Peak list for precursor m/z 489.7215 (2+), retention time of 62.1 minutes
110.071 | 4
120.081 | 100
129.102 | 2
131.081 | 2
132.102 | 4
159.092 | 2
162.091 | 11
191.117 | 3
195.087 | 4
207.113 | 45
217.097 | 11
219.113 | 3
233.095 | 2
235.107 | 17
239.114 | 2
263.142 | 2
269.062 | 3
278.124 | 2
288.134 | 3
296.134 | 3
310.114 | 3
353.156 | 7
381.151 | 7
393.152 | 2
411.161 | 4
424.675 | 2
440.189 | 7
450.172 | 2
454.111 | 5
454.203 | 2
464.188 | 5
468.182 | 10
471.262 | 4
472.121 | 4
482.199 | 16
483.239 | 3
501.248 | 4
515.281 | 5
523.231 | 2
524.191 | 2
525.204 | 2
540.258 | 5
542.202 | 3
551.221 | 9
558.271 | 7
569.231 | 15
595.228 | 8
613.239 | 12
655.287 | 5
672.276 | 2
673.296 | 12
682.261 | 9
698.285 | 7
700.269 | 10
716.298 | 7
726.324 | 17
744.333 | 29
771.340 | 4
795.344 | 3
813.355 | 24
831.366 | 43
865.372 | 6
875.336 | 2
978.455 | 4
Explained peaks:
immonium F 120.081
a2 207.113
y8 831.366
y7 744.333
y8-H2O 813.355
y7-H2O 726.324
b2 235.107
y6 673.296
b2-H2O 217.097
y5 558.271
b7 716.298
int ADGH 381.151
b7-H2O 698.285
y5-H2O 540.258
y6-H2O 655.287
immonium H 110.071
y1 132.102
y4 501.248
int DGHT 411.161
int GH 195.087
int GHT 296.134
int DGH 310.114
y4-H2O 483.239
b3-H2O 288.134
int HT 239.114
int GHT-H2O 278.124
y2 263.142
int TM 233.095
Peptide call: FSADGHTML (secure, 99%)
Explained intensity: 67% | Cleavages seen: 7 of 8 | Source protein: Transducin beta-like protein 3 (TBL3, Q12788) | Organism: Homo sapiens | Neutral mass: 977.428 Da | Residues the ladder does not order: H6-T7

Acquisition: This one is from Homo sapiens. Conditions of this sample: strain: CD4.221 HLA-C*03:03 transfectant; material: B cell line cells; treatment: HIV-1 NL4-3 infection; extract: HLA class I-bound peptides (W6/32 immunoprecipitation). Proteolytic digestion was not part of the sample preparation. MS instrument: Orbitrap Fusion Lumos.